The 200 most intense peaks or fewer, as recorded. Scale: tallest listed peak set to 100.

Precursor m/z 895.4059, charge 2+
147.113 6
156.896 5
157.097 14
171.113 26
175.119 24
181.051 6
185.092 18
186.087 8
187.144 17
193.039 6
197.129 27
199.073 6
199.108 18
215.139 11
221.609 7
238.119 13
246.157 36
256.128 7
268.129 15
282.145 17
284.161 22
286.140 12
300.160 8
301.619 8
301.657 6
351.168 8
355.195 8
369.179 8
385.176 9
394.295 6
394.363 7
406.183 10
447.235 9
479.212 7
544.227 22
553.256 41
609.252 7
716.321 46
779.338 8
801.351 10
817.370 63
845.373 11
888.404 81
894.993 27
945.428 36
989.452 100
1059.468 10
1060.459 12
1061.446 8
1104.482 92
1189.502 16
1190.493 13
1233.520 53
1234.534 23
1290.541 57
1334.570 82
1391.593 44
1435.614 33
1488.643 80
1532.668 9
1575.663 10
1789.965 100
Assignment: TSLPTE[Carbamidomethyl]DTATYFC[Carbamidomethyl]AR 0.70
Observed mass: 1788.797 Da
Peak assignments: y8 at 989.452 | y9 at 1104.482 | y7 at 888.404 | y12 at 1488.643 | y6 at 817.370 | y10 at 1290.541 | y5 at 716.321 | y11 at 1391.593 | y4 at 553.256 | y2 at 246.157 | PT-CO internal at 171.113 | y1 at 175.119 | y9-NH3++ at 544.227 | b3-H2O at 284.161 | PT internal at 199.108 | y3 at 406.183

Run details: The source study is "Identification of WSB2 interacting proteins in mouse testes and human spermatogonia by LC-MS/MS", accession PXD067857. The study's record names Homo sapiens and Mus musculus. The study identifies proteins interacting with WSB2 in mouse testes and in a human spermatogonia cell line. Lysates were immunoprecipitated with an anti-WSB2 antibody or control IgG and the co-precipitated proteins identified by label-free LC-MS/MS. Sample details: material: spermatogonia cell line lysate; treatment: anti-WSB2 pull-down. Proteolysis was carried out with trypsin. These spectra were measured on Orbitrap Fusion Lumos. Fragment m/z values are singly charged equivalents where a charge could be assigned, and as recorded otherwise.